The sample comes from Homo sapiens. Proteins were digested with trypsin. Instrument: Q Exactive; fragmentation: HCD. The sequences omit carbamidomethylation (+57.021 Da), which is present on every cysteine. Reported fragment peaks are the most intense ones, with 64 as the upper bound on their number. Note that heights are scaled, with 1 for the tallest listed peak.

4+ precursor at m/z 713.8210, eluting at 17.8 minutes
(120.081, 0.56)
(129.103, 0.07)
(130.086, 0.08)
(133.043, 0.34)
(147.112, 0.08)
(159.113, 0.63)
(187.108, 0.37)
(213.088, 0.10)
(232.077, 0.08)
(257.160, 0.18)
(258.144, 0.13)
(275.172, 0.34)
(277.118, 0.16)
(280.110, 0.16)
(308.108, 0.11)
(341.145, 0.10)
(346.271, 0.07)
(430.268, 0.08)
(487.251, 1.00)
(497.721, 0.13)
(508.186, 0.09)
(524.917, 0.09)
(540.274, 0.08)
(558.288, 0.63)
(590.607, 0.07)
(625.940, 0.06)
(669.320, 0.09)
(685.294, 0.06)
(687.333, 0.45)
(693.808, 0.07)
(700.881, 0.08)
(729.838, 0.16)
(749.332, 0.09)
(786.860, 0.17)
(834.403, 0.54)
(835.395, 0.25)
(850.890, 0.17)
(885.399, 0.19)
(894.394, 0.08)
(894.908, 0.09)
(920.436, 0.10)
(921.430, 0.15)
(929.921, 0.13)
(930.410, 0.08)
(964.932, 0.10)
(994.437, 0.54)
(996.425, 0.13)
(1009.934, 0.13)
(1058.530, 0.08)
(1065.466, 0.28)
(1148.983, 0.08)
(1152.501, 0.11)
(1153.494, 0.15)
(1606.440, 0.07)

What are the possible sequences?
SVEDVRPHHTDANNQSACFEAPDQK
Certainty: 99%

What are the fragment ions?
y1 147.112; y2 275.172; y4 487.251; y5 558.288; y6 687.333; y7 834.403; y8 994.437; y8++ 497.721; y9 1065.466; y10 1152.501; b2 187.108; b13++ 729.838; b14++ 786.860; b14+++ 524.917; b15++ 850.890; b16++ 894.394; b17++ 929.921; b18++ 1009.934; y1-H2O 129.103; y1-NH3 130.086; y2-H2O 257.160; y2-NH3 258.144; y5-H2O 540.274; y20-NH3++ 1153.494; b6-NH3 669.320; b16-H2O++ 885.399; a2 159.113; PD internal 213.088; AC internal 232.077; FE internal 277.118; CF-CO internal 280.110; CF internal 308.108; PDQ internal 341.145; ACFE internal 508.186; F immonium 120.081; C(cam) immonium 133.043

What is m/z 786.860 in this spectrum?
What appears at m/z 786.860 is b14++, namely the first 14 residues (SVEDVRPHHTDANN), charge 2+.

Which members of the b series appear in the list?
b2, b13, b14, b15, b16, b17 and b18.

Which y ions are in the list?
y1, y2, y4, y5, y6, y7, y8, y9 and y10.